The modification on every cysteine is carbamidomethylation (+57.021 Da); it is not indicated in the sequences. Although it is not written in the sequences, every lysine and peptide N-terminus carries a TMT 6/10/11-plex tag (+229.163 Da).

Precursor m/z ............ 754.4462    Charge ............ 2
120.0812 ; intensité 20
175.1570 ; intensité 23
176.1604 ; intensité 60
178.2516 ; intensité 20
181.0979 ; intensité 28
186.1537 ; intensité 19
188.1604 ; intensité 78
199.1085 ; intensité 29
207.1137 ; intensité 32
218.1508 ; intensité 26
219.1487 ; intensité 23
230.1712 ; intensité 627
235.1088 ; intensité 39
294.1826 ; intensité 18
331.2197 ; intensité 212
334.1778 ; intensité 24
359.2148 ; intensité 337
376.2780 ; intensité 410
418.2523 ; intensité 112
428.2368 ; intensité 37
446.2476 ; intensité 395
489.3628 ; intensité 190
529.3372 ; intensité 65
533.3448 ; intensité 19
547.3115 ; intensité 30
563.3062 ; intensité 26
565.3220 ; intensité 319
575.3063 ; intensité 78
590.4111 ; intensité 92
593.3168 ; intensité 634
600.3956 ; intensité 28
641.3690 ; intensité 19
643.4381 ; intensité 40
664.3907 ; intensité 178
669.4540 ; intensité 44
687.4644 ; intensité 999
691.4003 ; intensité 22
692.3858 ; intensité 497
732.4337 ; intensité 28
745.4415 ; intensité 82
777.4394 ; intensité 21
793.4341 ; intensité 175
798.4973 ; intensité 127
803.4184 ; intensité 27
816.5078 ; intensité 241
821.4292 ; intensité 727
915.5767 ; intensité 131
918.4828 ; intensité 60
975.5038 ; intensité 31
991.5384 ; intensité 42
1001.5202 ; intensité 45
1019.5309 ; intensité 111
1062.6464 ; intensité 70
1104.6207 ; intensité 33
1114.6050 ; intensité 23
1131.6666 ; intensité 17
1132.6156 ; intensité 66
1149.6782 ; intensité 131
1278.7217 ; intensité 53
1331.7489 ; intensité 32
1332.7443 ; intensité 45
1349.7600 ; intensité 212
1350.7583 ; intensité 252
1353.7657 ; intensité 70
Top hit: ESFVEPTLK (almost certain, 99%)
Modified residues: only the fixed ones
Molecular formula: C64[13C]8H116N12[15N]2O20
Matched intensity: 86%
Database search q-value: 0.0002
Protein match: FAD-dependent protein C-terminal domain-containing protein (Dhaf_1155, B8G0Z9)
Order taken from the database: none
Interpreted peaks: 687.4644 = y4 | 821.4292 = b5 | 593.3168 = b3 | 230.1712 = cleaved tag | 692.3858 = b4 | 376.2780 = y1 | 446.2476 = b2 | 359.2148 = b1 | 565.3220 = a3 | 816.5078 = y5 | 331.2197 = a1 | 489.3628 = y2 | 664.3907 = a4 | 793.4341 = a5 | 1149.6782 = y8 | 915.5767 = y6 | 798.4973 = y5-H2O | 418.2523 = a2 | 1019.5309 = b7 | 590.4111 = y3 | 745.4415 = parent-H2O²⁺ | 575.3063 = b3-H2O | 1062.6464 = y7 | 1132.6156 = b8 | 918.4828 = b6 | 1001.5202 = b7-H2O | 669.4540 = y4-H2O | 991.5384 = a7 | 235.1088 = internal SF | 428.2368 = b2-H2O | 1104.6207 = a8 | 207.1137 = internal SF-CO | 199.1085 = internal PT | 181.0979 = internal PT-H2O | 803.4184 = b5-H2O | 334.1778 = internal SFV | 1114.6050 = b8-H2O | 120.0812 = F immonium | 1131.6666 = y8-H2O

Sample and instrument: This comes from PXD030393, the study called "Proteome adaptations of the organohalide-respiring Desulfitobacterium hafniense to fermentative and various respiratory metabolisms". Sample: Desulfitobacterium hafniense DCB-2. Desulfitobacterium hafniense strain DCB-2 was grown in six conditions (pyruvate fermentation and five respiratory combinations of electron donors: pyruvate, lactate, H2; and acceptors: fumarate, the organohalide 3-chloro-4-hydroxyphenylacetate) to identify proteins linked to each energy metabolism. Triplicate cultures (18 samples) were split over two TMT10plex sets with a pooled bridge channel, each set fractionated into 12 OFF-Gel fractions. Recorded for this sample: strain: DCB-2; material: cells; extract: OFF-Gel peptide fraction; fraction: 02. Cleavage enzyme: trypsin. Which instrument and fragmentation? Orbitrap Fusion Lumos and HCD.